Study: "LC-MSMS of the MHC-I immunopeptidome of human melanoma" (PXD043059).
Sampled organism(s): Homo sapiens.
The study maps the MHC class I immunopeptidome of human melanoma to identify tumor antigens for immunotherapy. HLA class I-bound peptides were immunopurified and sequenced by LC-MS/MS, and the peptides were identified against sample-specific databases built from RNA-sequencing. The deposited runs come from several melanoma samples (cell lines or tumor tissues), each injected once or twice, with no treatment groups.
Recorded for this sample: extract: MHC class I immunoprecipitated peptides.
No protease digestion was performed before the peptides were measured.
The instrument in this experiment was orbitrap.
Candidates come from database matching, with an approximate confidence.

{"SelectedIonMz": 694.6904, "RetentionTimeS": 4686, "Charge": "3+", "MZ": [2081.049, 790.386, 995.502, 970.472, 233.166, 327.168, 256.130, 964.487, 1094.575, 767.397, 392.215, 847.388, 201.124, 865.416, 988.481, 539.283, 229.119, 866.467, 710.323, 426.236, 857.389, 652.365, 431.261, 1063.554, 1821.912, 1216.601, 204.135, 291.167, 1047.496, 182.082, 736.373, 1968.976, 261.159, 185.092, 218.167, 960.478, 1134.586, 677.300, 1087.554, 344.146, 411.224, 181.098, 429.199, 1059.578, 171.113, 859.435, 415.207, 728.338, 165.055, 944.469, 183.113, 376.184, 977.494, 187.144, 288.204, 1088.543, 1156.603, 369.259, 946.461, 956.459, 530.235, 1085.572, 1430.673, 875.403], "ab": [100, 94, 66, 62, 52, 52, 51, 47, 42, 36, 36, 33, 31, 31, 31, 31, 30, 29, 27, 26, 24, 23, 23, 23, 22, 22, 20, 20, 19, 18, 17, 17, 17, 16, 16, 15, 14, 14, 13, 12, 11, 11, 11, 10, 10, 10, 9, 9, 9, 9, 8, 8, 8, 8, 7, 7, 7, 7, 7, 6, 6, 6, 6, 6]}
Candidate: IFDSRGNPTVEVDLFTSKG
How sure: 0.99
Modifications: none; Chemical formula: C92H144N24O31; Theoretical neutral mass: 2081.0429 Da; Error: +3.1 ppm; Bond coverage: 13 of 18; Organism: Homo sapiens; Neutral mass: 2081.049 Da; Residues whose order the peaks leave open: S4-N7, P8-T9, K18-G19
Interpreted peaks: 204.135 y_2, 291.167 y_3, 392.215 y_4, 539.283 y_5, 652.365 y_6, 767.397 y_7, 866.467 y_8, 995.502 y_9, 1094.575 y_10, 1821.912 y_17, 1968.976 y_18, 261.159 b_2, 376.184 b_3, 790.386 b_7, 988.481 b_9, 1087.554 b_10, 1216.601 b_11, 1430.673 b_13, 977.494 y_9-H2O, 970.472 b_9-H2O, 233.166 a_2, 183.113 int(TV-H2O), 201.124 int(TV), 229.119 int(VE), 344.146 int(EVD), 415.207 int(SRGN)